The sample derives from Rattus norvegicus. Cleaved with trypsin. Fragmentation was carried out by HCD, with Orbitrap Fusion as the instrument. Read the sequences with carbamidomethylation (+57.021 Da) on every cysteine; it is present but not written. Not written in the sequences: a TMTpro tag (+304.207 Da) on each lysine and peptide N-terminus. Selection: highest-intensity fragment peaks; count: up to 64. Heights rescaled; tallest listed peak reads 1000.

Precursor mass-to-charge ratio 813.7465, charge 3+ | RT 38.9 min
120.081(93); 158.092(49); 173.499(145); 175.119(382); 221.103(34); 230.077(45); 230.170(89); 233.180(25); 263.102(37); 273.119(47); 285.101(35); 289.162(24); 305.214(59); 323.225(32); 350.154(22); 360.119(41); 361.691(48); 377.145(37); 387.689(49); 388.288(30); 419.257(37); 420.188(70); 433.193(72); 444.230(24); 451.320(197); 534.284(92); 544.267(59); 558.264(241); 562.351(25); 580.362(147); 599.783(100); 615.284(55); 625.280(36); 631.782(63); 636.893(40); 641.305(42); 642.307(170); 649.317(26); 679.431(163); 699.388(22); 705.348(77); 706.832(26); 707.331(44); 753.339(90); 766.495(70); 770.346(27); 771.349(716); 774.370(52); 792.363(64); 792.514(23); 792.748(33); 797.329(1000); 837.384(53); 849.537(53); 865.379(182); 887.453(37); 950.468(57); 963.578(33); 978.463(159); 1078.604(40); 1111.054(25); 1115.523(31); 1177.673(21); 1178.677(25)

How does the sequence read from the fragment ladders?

Precursor neutral mass is 2438.218 Da (m/z 813.7465, charge state 3+).

y ions in order from the C-terminus, measured from water plus a proton (19.018):
y1 451.320: +432.302 = K(+304.21)
y2 580.362: +129.042 = E
y3 679.431: +99.069 = V
y4 792.514: +113.083 = L/I
y5 849.537: +57.023 = G
y6 963.578: +114.041 = N
y7 1078.604: +115.026 = D
y8 1177.673: +99.069 = V
From the final y ion to the full peptide (MH+): 1261.55 = a gap (residues unknown)

b ladder from the N-terminus, baseline proton = 1.007:
b1 419.257: +418.250 = N with the terminal +304.21
b2 534.284: +115.027 = D
b4 705.348: +171.064 = a gap that fits G + N (order open)
b5 865.379: +160.031 = C(+57.02)
b6 978.463: +113.084 = L/I
b7 1115.523: +137.060 = H

Given the precursor mass, the b ion at 1115.523 and the y ion at 1177.673 break bonds that are 147.04 apart: M(+15.99)

Putting the steps together: ND<171.064>CLHM[Oxidation]VDNGLVEK. This is not a full sequence. Mass does not tell L from I, so L stands for either.

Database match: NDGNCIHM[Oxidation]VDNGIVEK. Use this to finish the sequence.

171.064: GN, 171.064 by calculation
Calculated mass 2438.218 Da; observed 2438.218 Da.

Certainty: very strong, 99%
Identified fragments:
m/z 451.32: y1
m/z 580.36: y2
m/z 679.43: y3
m/z 792.51: y4
m/z 849.54: y5
m/z 963.58: y6
m/z 1078.60: y7
m/z 1177.67: y8
m/z 419.26: b1
m/z 534.28: b2
m/z 705.35: b4
m/z 865.38: b5
m/z 978.46: b6
m/z 1115.52: b7
m/z 558.26: b7++
m/z 631.78: b8++
m/z 562.35: y2-H2O
m/z 837.38: a5
m/z 950.47: a6
m/z 305.21: intact tag
m/z 1178.68: y8 iso1